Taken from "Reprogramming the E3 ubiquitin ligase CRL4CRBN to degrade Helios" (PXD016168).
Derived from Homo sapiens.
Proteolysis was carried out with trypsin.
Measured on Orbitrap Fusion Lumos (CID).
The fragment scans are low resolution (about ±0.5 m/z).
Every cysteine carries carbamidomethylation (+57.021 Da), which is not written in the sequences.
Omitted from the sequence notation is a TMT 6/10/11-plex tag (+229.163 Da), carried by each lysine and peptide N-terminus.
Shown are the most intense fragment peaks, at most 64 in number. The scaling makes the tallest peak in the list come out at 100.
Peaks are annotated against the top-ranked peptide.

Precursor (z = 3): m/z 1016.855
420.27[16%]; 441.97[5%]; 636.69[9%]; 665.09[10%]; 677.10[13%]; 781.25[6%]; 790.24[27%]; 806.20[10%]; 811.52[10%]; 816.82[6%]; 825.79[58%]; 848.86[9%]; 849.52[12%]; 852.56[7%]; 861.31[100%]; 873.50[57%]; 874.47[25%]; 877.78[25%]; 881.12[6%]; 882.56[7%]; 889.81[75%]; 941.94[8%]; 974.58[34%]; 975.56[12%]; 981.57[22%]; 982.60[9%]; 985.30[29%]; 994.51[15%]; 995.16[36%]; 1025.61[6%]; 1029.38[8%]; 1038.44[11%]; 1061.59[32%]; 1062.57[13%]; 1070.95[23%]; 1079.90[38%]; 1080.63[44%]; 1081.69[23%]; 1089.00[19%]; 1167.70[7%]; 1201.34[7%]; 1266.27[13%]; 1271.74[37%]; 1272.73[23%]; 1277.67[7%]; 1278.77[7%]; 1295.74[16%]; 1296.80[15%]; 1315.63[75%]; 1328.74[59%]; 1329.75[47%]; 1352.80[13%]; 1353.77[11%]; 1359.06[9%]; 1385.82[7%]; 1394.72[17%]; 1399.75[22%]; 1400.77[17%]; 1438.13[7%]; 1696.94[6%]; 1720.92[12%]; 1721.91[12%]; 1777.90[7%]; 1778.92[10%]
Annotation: {"861.31": "b15++", "1315.63": "b24++", "889.81": "b16++", "1328.74": "y13", "825.79": "b14++", "873.50": "y8", "1329.75": "y13 13C", "1080.63": "b8", "1079.90": "b20-H2O++", "1271.74": "y12", "974.58": "y9", "1061.59": "y10", "985.30": "y20++", "790.24": "b13++", "877.78": "y18++", "874.47": "y8 13C", "1272.73": "y12 13C", "1081.69": "b8 13C", "1399.75": "y14", "981.57": "b7", "1089.00": "b20++", "1400.77": "y14 13C", "420.27": "y4", "1295.74": "b10", "1296.80": "b10 13C", "994.51": "b18++", "677.10": "b11++", "1352.80": "b11", "1062.57": "y10 13C", "975.56": "y9 13C", "1720.92": "b15", "1721.91": "b15 13C", "1353.77": "b11 13C", "1038.44": "b19++", "665.09": "y13++", "811.52": "b5", "848.86": "y17++", "1359.06": "b25++", "982.60": "b7 13C", "941.94": "y19++", "1277.67": "b10-H2O", "1777.90": "b16", "1167.70": "b9", "882.56": "b6", "1201.34": "b22++", "1438.13": "b27++", "1696.94": "y17", "1025.61": "y21-H2O++", "441.97": "b6++"}
Likeliest peptide: HTVEDAVVSQGPEAAGPLSTPQEVSASR
Chance of being right: 99%
Lower-ranked matches: n/a
Modifications: only the fixed ones | Formula: C126[13C]4H211N36[15N]O47 | Calculated monoisotopic mass: 3047.5363 Da | Intensity explained: 87% | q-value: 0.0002 | Protein match: Ankyrin repeat domain-containing protein 27 (ANKRD27, Q96NW4) | Position in protein: 1022-1049 | Species: Homo sapiens | Measured neutral mass: 3047.543 Da | Order taken from the database: H1-D5, P12-E13, P17-L18, P21-Q22, E23-V24, A26-S27